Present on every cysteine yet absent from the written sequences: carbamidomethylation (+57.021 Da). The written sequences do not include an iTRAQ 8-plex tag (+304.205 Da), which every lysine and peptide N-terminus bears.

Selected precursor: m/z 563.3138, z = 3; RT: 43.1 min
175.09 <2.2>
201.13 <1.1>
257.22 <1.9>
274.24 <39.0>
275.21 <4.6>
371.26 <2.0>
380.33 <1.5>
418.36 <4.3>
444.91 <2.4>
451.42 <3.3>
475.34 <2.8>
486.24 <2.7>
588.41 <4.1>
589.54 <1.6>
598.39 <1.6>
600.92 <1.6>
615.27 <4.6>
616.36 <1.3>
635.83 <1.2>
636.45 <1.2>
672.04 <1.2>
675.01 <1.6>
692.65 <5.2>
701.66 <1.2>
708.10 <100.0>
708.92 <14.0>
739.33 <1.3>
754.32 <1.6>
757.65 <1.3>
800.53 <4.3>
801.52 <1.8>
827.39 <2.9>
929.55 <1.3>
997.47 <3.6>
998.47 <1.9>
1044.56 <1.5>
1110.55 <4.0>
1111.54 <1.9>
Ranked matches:
1) LGLPDEDRVDVR [99%]
Modifications: only the fixed ones
Precursor mass error: -0.7 ppm
Share of listed intensity explained: 70%
Bonds covered: 8 of 11
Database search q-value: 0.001
Protein: Chloride channel CLIC-like protein 1 (Clcc1, Q9WU61)
Protein positions: 111-122
Measured neutral mass: 1686.920 Da
Stretches of unproven order: P4-D5, R8-D10
Peak assignments:
ion	m/z
y1	175.09
y2	274.24
y7++	444.91
b1	418.36
b2	475.34
b3	588.41
b5	800.53
b6	929.55
b7	1044.56
b10++	708.10
b3 iso1	589.54
b5 iso1	801.52

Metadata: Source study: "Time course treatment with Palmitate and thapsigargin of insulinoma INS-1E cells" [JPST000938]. Origin (species): Rattus rattus. Protease: trypsin. Data were collected with CID fragmentation on LTQ Orbitrap Velos. Low-resolution MS/MS; allow 0.5 m/z on fragment masses.